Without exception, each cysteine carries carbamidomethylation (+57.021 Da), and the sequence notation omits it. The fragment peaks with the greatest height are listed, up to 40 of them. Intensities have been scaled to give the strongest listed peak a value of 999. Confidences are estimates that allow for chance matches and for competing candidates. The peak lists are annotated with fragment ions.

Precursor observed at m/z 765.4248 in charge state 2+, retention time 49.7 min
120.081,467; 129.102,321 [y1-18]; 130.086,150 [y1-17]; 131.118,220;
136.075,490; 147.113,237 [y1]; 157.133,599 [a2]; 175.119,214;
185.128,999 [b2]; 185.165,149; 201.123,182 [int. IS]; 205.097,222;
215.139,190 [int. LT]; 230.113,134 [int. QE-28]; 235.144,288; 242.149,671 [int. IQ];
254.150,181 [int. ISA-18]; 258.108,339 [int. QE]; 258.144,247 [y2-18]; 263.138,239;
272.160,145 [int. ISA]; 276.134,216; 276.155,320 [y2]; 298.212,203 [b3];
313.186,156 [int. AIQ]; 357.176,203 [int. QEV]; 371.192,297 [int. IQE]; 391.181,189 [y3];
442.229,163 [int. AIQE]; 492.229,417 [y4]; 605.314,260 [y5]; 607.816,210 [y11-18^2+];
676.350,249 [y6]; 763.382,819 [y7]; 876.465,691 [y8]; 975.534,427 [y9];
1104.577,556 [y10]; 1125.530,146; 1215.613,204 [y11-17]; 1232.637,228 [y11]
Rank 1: LAIQEVISALTDEK
Confidence in the match: 0.99
Precursor mass error: +0.1 ppm | Bonds covered: 12 of 13 | Species: Acetivibrio thermocellus | Measured neutral mass: 1528.835 Da | Order not shown by the fragments: L1-A2

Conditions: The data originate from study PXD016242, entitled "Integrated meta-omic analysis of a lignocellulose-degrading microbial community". Recorded for this sample: organism: SEM1b microbial consortium (Ruminiclostridium thermocellum, Coprothermobacter proteolyticus, Methanothermobacter thermautotrophicus and others); material: cells from culture; medium: spruce cellulose medium; time: 18 h. Digestion of the proteins employed trypsin. MS/MS on Q Exactive, fragmentation by HCD.